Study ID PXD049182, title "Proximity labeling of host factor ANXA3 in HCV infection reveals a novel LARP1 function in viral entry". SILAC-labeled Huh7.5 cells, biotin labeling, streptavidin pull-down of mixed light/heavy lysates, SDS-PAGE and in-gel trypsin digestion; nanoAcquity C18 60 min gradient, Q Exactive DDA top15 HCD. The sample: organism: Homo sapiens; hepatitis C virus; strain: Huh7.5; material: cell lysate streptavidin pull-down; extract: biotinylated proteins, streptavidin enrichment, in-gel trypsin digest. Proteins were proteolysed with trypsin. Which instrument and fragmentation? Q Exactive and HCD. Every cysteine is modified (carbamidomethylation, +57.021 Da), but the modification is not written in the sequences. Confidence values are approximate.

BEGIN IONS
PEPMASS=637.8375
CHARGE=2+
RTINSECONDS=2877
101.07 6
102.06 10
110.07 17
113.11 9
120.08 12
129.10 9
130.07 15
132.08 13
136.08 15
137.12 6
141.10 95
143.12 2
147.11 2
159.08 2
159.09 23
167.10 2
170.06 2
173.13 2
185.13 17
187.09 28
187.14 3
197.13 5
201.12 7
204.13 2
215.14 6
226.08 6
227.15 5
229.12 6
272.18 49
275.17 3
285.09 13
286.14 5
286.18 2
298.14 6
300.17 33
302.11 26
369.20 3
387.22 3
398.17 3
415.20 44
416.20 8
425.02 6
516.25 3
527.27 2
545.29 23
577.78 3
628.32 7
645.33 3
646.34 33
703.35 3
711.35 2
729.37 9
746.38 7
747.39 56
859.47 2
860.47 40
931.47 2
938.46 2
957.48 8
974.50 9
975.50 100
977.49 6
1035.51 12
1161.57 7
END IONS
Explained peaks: 185.13 [y1] | 286.18 [y2] | 387.22 [y3] | 545.29 [y5] | 646.34 [y6] | 747.39 [y7] | 860.47 [y8] | 975.50 [y9] | 1161.57 [y10] | 300.17 [b2] | 415.20 [b3] | 628.32 [y6-H2O] | 272.18 [a2] | 187.14 [int LT-CO] | 197.13 [int LT-H2O] | 201.12 [int DL-CO] | 215.14 [int LT] | 229.12 [int DL] | 302.11 [int WD] | 159.09 [imm. W]
Suggested sequence: LWDLTTGTTTR(+10) - 0.99
Chemical formula: C49[13C]6H89N11[15N]4O19; Calculated mass: 1273.6542 Da; Precursor error: +4.9 ppm; Bond coverage: 9 of 10; Observed mass: 1273.660 Da; Stretches of unproven order: G7-T8